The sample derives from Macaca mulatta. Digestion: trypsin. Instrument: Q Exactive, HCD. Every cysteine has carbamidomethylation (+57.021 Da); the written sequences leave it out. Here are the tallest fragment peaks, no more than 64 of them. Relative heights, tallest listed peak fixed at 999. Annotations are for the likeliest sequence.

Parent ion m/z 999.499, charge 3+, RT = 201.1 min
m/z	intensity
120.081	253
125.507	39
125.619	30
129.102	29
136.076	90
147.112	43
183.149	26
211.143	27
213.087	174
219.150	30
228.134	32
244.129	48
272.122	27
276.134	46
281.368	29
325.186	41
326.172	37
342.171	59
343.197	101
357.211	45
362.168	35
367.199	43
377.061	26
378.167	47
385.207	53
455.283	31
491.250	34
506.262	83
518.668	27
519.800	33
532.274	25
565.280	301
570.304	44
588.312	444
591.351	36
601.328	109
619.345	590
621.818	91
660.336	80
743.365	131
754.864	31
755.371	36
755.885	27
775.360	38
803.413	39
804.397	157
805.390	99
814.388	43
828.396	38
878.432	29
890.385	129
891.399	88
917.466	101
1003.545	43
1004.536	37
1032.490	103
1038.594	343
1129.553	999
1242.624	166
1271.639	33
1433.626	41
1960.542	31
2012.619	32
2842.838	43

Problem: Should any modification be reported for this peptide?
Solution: No.

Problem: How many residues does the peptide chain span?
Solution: Peptide length = 26 residues.

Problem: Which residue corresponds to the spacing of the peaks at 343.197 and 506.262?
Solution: The spacing comes out at 163.065. That corresponds to tyrosine (Y), residue mass 163.063.

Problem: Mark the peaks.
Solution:
147.11 y1 +K
588.31 y5
804.40 y7 +SE
917.47 y8 +I
1032.49 y9 +D
1129.55 y10 +P
565.28 y10²⁺
1242.62 y11 +I
621.82 y11²⁺
244.13 b2 +KD
343.20 b3 +V
506.26 b4 +Y
619.35 b5 +L
1003.55 b9
754.86 b13²⁺
828.40 b14²⁺ +F
129.10 y1-H2O
570.30 y5-H2O
325.19 b3-H2O
326.17 b3-NH3
601.33 b5-H2O
591.35 a5
183.15 LP-CO internal
211.14 LP internal
213.09 PD internal
272.12 PSS internal
276.13 FQ internal
362.17 DFV internal
378.17 DVY internal
385.21 LPSS internal
491.25 DVYL internal
532.27 PSSIF internal
660.34 PSSIFQ internal
120.08 imm. F
136.08 imm. Y
755.37 b13²⁺ isotope

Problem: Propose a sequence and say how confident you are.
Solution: KDVYLPSSIFQDDFVIPDISEPGTWK
Estimated confidence: 99%

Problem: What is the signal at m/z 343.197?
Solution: mz=343.197; ion=b3; description=the first 3 residues (KDV), charge 1+

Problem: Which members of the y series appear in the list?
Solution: y1, y5, y7, y8, y9, y10 and y11.